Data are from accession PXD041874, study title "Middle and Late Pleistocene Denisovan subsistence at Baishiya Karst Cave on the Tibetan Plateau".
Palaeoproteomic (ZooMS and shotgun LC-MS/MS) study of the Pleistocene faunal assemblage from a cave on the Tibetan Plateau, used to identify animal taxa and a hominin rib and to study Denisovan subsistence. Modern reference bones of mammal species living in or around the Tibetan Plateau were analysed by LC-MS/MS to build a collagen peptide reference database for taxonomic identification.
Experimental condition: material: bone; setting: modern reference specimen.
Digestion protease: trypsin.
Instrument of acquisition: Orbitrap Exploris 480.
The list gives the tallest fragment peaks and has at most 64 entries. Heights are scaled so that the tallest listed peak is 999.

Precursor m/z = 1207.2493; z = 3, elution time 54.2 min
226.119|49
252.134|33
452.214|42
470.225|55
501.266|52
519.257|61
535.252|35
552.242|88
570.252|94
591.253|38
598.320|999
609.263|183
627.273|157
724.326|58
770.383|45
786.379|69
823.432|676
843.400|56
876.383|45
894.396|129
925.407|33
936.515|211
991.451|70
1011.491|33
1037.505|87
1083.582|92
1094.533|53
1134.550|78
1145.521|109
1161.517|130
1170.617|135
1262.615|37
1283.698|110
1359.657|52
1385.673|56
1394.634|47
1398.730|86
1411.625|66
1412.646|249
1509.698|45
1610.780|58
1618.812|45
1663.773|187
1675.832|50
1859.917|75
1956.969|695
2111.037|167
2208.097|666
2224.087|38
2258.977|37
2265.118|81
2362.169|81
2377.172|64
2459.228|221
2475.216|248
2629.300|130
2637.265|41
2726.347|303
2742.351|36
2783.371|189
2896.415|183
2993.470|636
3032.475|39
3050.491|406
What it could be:
  TGDAGPAGPP(ox)GPP(ox)GPPGPPGPPSGGYDLSFLPQPPQEK | about even, 60%
  TGDAGPAGPP(ox)GPPGPP(ox)GPPGPPSGGYDLSFLPQPPQEK | less likely, 10%
Too few site-determining ions to place the modification firmly.
Assignments for the leading candidate:
226.119: int(PQ)
252.134: int(GPP)
452.214: int(PPQE)
501.266: y4
519.257: int(PP(ox)GPPG)
535.252: int(PP(ox)GPP(ox)G)
552.242: b7-18
570.252: b7
598.320: y5
609.263: b8-18
627.273: b8
724.326: b9
823.432: y7
876.383: b11-18
894.396: b11
936.515: y8
991.451: b12
1083.582: y9
1161.517: b14
1170.617: y10
1283.698: y11
1394.634: b17-18
1398.730: y12
1412.646: b17
1509.698: b18
1618.812: y14
1663.773: b20
1675.832: y15
1859.917: y17
1956.969: y18
2111.037: y20
2208.097: y21
2265.118: y22
2362.169: y23
2459.228: y24
2629.300: y26
2726.347: y27
2783.371: y28
2896.415: y29
2993.470: y30
3032.475: y31-18
3050.491: y31